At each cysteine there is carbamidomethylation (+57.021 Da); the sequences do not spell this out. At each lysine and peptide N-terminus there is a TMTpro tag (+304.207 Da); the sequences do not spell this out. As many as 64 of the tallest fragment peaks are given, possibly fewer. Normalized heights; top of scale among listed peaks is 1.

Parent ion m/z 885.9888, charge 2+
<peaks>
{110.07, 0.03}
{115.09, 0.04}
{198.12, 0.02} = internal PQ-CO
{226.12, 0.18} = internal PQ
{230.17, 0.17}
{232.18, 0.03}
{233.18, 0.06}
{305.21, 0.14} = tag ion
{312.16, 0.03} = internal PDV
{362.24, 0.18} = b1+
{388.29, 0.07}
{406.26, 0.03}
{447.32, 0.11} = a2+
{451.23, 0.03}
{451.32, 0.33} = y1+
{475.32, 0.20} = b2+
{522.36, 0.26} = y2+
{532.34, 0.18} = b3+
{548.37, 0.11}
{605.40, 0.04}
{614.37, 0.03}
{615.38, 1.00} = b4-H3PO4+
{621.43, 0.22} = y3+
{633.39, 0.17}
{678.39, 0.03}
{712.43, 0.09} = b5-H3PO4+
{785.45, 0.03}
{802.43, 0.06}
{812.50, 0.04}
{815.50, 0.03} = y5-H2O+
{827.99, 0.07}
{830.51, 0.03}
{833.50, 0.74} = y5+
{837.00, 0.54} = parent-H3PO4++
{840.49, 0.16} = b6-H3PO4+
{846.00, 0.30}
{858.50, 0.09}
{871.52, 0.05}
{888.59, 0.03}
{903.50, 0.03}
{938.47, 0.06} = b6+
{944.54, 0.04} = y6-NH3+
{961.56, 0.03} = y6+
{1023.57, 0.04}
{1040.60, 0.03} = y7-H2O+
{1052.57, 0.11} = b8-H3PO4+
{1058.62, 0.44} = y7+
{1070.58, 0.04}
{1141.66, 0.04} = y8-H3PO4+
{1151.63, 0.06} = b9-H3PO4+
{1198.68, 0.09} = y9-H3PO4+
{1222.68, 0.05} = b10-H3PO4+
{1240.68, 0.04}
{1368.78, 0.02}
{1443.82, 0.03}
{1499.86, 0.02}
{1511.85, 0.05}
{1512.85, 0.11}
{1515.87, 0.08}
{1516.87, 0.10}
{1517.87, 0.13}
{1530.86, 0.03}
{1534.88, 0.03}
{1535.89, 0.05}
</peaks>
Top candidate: GIGT[Phospho]PQPDVAK - firm, 99%
Mods: phosphorylation on T4
Molecular formula: C63[13C]14H130N15[15N]4O25P
Precursor error: +3.2 ppm
Matched intensity: 70%
Bond coverage: 9 of 10
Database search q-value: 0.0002
Protein: Zinc fingers and homeoboxes protein 2 (ZHX2, Q9Y6X8)
Precursor neutral mass: 1769.963 Da
Order not fixed by the main ion series: P7-D8

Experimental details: The origin of the sample is Homo sapiens. Recorded for this sample: strain: HEC-50B; material: cells; time: 12 days culture; extract: phosphopeptides (Fe-NTA enrichment); mixed conditions: wild type and MAPK14 knockout, 2D monolayer and 3D spheroid; fraction: 3. Enzyme: trypsin. Setup: Orbitrap Exploris 480, HCD.